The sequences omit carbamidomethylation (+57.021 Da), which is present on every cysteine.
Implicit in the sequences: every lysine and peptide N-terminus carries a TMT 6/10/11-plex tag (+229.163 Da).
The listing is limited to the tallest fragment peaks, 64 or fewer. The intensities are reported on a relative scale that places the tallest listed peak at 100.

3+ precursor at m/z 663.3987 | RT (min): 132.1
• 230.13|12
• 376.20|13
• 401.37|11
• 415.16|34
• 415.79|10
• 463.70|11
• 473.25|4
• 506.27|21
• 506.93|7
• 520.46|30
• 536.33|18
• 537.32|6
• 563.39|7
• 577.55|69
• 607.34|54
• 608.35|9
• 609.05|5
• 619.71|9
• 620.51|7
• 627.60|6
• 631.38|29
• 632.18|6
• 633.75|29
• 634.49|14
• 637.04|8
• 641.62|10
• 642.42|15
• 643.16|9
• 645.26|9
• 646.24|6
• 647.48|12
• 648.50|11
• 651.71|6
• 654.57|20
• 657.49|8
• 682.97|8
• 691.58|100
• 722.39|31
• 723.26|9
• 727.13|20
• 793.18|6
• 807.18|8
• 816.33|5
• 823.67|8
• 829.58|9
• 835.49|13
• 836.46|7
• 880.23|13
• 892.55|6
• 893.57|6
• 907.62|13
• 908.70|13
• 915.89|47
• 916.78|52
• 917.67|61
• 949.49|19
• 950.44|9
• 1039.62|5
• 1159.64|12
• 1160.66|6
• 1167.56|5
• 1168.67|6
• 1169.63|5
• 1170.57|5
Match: LKEPLNLDACK
Certainty: 0.99
Molecular formula: C80[13C]12H157N18[15N]3O24S
Calculated mass: 1987.1745 Da
Share of listed intensity explained: 49%
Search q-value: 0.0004
Organism: Mus musculus
Interpreted peaks: y1 (376.20) | y2 (536.33) | y3 (607.34) | y4 (722.39) | y5 (835.49) | y6 (949.49) | y8 (1159.64) | y9²⁺ (645.26) | y10²⁺ (823.67) | b3 (829.58) | b3²⁺ (415.16) | b5 (1039.62) | b5²⁺ (520.46) | b6²⁺ (577.55) | b8²⁺ (691.58) | b9²⁺ (727.13) | b10²⁺ (807.18) | precursor-H2O³⁺ (657.49) | y2 M+1 (537.32) | y3 M+1 (608.35) | y4 M+1 (723.26) | y5 M+1 (836.46) | y6 M+1 (950.44) | y8 M+1 (1160.66)

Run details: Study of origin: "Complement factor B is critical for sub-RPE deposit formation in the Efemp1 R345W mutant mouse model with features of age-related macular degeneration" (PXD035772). Taxon: Mus musculus. Protein digestion was performed with trypsin. Precursors were fragmented using CID; instrument: Orbitrap Fusion Lumos. Fragment m/z values are accurate only to about 0.5.